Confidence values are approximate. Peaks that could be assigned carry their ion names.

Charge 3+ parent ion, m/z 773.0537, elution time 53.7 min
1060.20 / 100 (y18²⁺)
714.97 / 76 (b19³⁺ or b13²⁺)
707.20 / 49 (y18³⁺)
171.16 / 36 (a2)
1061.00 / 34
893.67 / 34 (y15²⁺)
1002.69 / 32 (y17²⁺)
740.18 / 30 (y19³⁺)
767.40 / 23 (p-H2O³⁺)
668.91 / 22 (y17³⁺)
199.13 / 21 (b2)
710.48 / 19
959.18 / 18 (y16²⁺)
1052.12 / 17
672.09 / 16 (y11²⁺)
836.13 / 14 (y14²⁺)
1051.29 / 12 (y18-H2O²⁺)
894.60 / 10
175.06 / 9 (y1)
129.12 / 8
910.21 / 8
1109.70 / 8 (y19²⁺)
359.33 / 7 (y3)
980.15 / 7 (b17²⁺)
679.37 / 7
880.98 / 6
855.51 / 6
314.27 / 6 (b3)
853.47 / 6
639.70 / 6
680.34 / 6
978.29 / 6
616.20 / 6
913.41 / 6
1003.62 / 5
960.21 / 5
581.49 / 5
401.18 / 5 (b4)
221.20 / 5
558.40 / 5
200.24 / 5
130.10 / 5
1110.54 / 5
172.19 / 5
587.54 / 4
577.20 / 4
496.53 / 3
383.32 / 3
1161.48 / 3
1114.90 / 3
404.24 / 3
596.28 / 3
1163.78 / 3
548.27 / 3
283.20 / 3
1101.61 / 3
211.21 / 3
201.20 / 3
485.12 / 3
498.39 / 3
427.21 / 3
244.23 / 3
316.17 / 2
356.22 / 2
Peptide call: VVDSMDNVDKVVQEREDALR
Match confidence: 99%
Mods: none
Elemental formula: C95H161N29O36S
Share of listed intensity explained: 67%
Bond coverage: 9 of 19
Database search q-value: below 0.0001
Source protein: Large ribosomal subunit protein uL29m (Mrpl47, Q8K2Y7)
Species: Mus musculus
Order not shown by the fragments: N7-D9, K10-D17, A18-L19

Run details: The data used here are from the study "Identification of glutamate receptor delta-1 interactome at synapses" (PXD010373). The sample originates from Mus musculus. Conditions of this sample: strain: Swiss; material: brain synaptic membrane fraction; time: postnatal day 15; extract: immunoprecipitation, on-bead tryptic digest. Peptides were generated by digestion with trypsin. Fragmentation by HCD; spectra measured on Orbitrap Fusion Lumos. Fragments were measured at unit resolution, so match them within 0.5 m/z.